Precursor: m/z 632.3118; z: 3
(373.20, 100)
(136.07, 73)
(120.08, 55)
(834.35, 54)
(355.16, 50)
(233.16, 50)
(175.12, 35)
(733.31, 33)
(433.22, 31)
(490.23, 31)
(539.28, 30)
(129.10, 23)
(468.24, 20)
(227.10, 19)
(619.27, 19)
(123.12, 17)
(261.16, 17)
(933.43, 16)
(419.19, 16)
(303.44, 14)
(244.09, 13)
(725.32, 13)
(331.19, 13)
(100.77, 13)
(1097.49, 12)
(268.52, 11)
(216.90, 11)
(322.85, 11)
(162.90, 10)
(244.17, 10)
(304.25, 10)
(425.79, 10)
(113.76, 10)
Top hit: LFPEQIAYVTNEAEDR
Posterior probability: 99%
Modifications: none
Precursor error: +1.4 ppm
Explained intensity: 63%
Bonds covered: 8 of 15
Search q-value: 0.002
Protein's organism: Mycobacterium tuberculosis
Order taken from the database: L1-F2, P3-Y8, E14-D15
Assigned peaks:
(373.20, 100) "unknown"
(136.07, 73) "Y immonium"
(120.08, 55) "F immonium"
(834.35, 54) "y7"
(355.16, 50) "internal PEQ"
(233.16, 50) "a2"
(175.12, 35) "y1"
(733.31, 33) "y6"
(433.22, 31) "unknown"
(490.23, 31) "y4"
(539.28, 30) "internal PEQIA"
(129.10, 23) "unknown"
(468.24, 20) "internal PEQI"
(227.10, 19) "internal PE"
(619.27, 19) "y5"
(123.12, 17) "unknown"
(261.16, 17) "b2"
(933.43, 16) "y8"
(419.19, 16) "y3"
(303.44, 14) "unknown"
(244.09, 13) "internal NE"
(725.32, 13) "unknown"
(331.19, 13) "unknown"
(100.77, 13) "unknown"
(1097.49, 12) "unknown"
(268.52, 11) "unknown"
(216.90, 11) "unknown"
(322.85, 11) "unknown"
(162.90, 10) "unknown"
(244.17, 10) "unknown"
(304.25, 10) "unknown"
(425.79, 10) "unknown"
(113.76, 10) "unknown"

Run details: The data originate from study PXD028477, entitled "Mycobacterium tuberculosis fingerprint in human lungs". Species listed for the study: Homo sapiens and Mycobacterium tuberculosis H37Rv. EBC lyophilised; 35 µg protein in 5% SDS, TCEP/chloroacetamide, S-Trap trypsin digestion; nanoLC C18 50 cm, 60 min gradient, Q Exactive HF-X DDA top12 HCD; Mascot search against human and M. tuberculosis H37Rv. Conditions of this sample: material: exhaled breath condensate; extract: total protein, trypsin digest. The sample was digested using trypsin. What were the spectra measured on? Q Exactive HF-X.